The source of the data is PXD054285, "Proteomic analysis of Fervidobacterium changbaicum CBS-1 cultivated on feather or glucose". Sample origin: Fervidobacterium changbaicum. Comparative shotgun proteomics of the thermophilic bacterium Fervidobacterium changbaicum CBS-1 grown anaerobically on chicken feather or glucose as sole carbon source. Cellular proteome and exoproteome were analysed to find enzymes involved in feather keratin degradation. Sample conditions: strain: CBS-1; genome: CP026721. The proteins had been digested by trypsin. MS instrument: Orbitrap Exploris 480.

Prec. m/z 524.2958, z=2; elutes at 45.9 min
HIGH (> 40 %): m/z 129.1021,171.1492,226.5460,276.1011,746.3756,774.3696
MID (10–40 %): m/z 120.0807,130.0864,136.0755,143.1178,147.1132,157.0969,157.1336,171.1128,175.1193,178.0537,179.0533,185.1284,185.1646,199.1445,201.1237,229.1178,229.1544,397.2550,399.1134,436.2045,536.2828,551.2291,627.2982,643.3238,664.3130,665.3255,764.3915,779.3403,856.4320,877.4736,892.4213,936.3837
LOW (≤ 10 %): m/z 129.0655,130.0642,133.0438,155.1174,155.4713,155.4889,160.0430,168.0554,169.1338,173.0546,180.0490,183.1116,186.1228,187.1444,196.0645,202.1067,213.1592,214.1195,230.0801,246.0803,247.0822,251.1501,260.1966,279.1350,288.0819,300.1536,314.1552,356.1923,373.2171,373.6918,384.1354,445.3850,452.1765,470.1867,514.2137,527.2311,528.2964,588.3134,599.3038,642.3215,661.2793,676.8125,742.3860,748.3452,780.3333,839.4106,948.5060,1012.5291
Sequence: VAIVEYPTR
Posterior probability: 99%
Formula: C48H78N12O14
Observed mass: 1046.577 Da
Fragment assignments:
136.0755: imm. Y
143.1178: a2
171.1128: b2
175.1193: y1
356.1923: y3-NH3
373.2171: y3
373.6918: y6-H2O^2
536.2828: y4
665.3255: y5
746.3756: y6-H2O
764.3915: y6
877.4736: y7
948.5060: y8